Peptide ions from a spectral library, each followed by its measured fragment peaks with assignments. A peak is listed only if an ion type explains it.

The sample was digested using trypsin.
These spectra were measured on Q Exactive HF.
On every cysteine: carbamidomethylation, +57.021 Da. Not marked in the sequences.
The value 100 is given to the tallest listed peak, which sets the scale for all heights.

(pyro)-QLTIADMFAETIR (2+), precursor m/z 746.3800
1053.490 : 100 (y9+), 982.460 : 65 (y8+), 867.430 : 32 (y7+), 120.081 : 29 (F immonium), 421.244 : 25 (b4-H2O+)
326.170 : 23 (b3+), 589.327 : 22 (y5+), 175.118 : 19 (y1+), 389.250 : 19 (y3+), 439.254 : 18 (b4+)
411.258 : 17 (a4+), 736.394 : 17 (y6+), 300.153 : 17 (int IAD)
Chance of being right: 99%

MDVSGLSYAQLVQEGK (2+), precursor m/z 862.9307
247.075 : 100 (b2+), 1122.583 : 66 (y10+), 136.076 : 62 (Y immonium), 560.304 : 51 (y5+), 461.233 : 50 (y4+)
129.103 : 46 (y1-H2O+), 872.476 : 39 (y8+), 444.208 : 37 (y4-NH3+), 801.438 : 31 (y7+), 1379.690 : 31 (y13+)
187.108 : 28 (y2-NH3+), 1292.670 : 28 (y12+), 673.383 : 26 (y6+), 346.143 : 26 (b3+), 147.113 : 26 (y1+)
204.134 : 26 (y2+), 443.225 : 24 (y4-H2O+), 1035.553 : 23 (y9+), 333.176 : 16 (y3+), 171.113 : 15 (int GL)
315.169 : 12 (y3-H2O+), 130.086 : 11 (y1-NH3+), 213.159 : 11 (int LV), 219.079 : 11 (a2+), 1235.638 : 10 (y11+)
363.166 : 10 (int YAQ), 1105.534 : 10 (y10-NH3+), 258.145 : 9 (int SGL), 575.286 : 9 (a6+), 783.431 : 9 (y7-H2O+)
603.288 : 9 (b6+), 313.186 : 8 (int AQL), 784.422 : 8 (y7-NH3+), 143.118 : 8 (int GL-CO), 185.165 : 7 (int LV-CO)
186.123 : 6 (y2-H2O+), 433.179 : 6 (b4+)
Chance of being right: 99%